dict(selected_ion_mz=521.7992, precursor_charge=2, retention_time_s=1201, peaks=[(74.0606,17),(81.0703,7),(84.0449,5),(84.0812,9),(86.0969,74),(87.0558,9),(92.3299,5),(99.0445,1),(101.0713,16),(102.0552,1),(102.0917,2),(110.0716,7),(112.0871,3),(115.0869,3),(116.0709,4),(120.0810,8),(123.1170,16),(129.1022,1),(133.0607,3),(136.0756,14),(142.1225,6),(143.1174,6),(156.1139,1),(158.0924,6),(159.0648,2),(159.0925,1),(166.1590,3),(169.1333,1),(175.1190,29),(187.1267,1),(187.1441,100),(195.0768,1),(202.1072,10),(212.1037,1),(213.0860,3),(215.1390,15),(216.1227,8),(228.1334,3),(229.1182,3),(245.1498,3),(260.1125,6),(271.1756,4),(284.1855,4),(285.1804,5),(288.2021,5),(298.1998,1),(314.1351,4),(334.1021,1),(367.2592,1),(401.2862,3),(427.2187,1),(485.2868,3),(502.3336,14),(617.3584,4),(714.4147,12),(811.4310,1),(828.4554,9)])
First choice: TINPDTLIR [high, 99%]
Formula: C45H79N13O15; Calculated monoisotopic mass: 1041.5819 Da; Explained intensity: 65%; Cleavages seen: 7 of 8; Observed mass: 1041.584 Da; Order not shown by the fragments: T1-I2
Fragment assignments:
175.1190 y1
288.2021 y2
401.2862 y3
502.3336 y4
617.3584 y5
714.4147 y6
828.4554 y7
215.1390 b2
158.0924 y1-NH3
271.1756 y2-NH3
811.4310 y7-NH3
74.0606 a1
187.1441 a2
212.1037 int NP
213.0860 int PD
228.1334 int IN
314.1351 int PDT
427.2187 int PDTL
86.0969 imm L/I
87.0558 imm N
112.0871 imm R-NH3

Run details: The peptides result from digestion with trypsin. Fragmentation mode: HCD.